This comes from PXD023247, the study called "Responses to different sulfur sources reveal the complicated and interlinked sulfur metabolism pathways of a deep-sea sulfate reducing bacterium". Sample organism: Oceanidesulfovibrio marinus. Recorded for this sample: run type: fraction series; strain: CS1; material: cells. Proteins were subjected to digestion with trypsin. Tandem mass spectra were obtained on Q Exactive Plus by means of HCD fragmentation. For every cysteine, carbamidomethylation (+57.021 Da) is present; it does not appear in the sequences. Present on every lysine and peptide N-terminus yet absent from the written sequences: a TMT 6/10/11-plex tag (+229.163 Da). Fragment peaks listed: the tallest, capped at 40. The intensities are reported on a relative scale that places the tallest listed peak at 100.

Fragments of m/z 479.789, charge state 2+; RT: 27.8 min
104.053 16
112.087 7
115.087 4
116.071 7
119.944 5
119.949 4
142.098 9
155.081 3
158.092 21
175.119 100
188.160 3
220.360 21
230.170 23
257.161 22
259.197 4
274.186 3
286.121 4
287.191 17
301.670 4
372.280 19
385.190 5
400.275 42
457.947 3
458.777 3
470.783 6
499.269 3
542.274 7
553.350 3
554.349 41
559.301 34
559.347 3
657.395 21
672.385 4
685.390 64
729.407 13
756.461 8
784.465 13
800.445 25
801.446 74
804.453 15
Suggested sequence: GLPGMVR, high
PTMs: only the fixed ones; Chemical formula: C39[13C]4H76N11[15N]O10S; Calculated monoisotopic mass: 957.5633 Da; Bonds covered: 5 of 6; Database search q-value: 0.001; Order not fixed by the main ion series: P3-G4
Assigned peaks: M immonium 104.053, R-NH3 immonium 112.087, int(PG) 155.081, y1-NH3 158.092, y1 175.119, whole tag 230.170, y2-NH3 257.161, a1 259.197, y2 274.186, int(PGM) 286.121, b1 287.191, a2 372.280, int(PGMV) 385.190, b2 400.275, precursor-H2O^2+ 470.783, y5-NH3 542.274, b4 554.349, y5 559.301, a5 657.395, y6 672.385, b5 685.390, a6 756.461, b6 784.465